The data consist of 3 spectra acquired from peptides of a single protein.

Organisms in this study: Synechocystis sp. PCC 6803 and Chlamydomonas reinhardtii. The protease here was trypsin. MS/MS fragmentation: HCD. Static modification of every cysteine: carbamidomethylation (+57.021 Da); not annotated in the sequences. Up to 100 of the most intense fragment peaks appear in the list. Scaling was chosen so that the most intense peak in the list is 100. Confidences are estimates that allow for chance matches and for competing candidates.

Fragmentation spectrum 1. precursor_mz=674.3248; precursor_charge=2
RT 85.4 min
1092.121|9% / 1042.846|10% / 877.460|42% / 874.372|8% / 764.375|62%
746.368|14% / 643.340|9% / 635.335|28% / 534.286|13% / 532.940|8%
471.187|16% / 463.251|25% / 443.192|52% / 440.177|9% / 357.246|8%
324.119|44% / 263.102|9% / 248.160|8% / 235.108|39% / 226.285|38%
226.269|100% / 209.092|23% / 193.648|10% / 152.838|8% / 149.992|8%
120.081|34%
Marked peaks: 248.160 [y2 +TK], 463.251 [y4 +SQ], 534.286 [y5 +A], 635.335 [y6 +T], 764.375 [y7 +E], 877.460 [y8 +I], 209.092 [b2 +[-17.0265]-QP], 324.119 [b3 +D], 471.187 [b4 +F], 746.368 [y7-H2O], 443.192 [a4], 235.108 [int(DF-CO)], 263.102 [int(DF)], 120.081 [immonium F]
Suggested sequence: [-17.0265]-QPDFIETASQTK
Probability correct: 99%

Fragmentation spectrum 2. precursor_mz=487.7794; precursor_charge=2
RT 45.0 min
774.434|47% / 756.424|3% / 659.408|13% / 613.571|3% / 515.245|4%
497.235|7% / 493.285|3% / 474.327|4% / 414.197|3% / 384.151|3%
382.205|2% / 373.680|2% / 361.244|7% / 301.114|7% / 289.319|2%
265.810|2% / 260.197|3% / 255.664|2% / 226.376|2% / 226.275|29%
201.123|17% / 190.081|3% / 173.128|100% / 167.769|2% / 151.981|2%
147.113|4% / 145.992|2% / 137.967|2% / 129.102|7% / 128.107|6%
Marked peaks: 147.113 [y1 +K], 260.197 [y2 +L], 361.244 [y3 +T], 474.327 [y4 +L], 659.408 [y6 +GQ], 774.434 [y7 +D], 201.123 [b2 +TV], 129.102 [y1-H2O], 756.424 [y7-H2O], 173.128 [a2], 301.114 [int(DGQ)], 414.197 [int(DGQL)]
Suggested sequence: TVDGQLTLK
Probability correct: 99%

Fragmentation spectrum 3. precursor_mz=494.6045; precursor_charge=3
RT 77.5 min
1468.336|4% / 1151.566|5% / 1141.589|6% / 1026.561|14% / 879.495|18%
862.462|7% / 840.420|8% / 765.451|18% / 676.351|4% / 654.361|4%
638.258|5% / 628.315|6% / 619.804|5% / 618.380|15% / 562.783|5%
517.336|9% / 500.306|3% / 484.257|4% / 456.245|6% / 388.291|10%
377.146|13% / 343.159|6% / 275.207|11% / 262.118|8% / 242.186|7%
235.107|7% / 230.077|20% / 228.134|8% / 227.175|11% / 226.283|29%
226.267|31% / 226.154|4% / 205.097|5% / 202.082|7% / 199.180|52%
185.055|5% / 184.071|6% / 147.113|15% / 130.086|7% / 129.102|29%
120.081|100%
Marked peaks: 147.113 [y1 +K], 275.207 [y2 +K], 388.291 [y3 +L], 517.336 [y4 +E], 618.380 [y5 +T], 765.451 [y6 +F], 879.495 [y7 +N], 1026.561 [y8 +F], 1141.589 [y9 +D], 628.315 [y10(2+) +N], 227.175 [b2 +LL], 456.245 [b4 +ND], 129.102 [y1-H2O], 130.086 [y1-NH3], 500.306 [y4-NH3], 862.462 [y7-NH3], 562.783 [y9-NH3(2+)], 619.804 [y10-NH3(2+)], 676.351 [y11-NH3(2+)], 199.180 [a2], 202.082 [int(ND-CO)], 228.134 [int(LN)], 230.077 [int(ND)], 242.186 [int(LK)], 262.118 [int(FN)], 343.159 [int(LND)], 377.146 [int(NDF)], 120.081 [immonium F]
Suggested sequence: LLNDFNFTELKK
Probability correct: 99%

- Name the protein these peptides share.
  DNA-directed RNA polymerase subunit (rpoC1, A0A218N8D6, Chlamydomonas reinhardtii).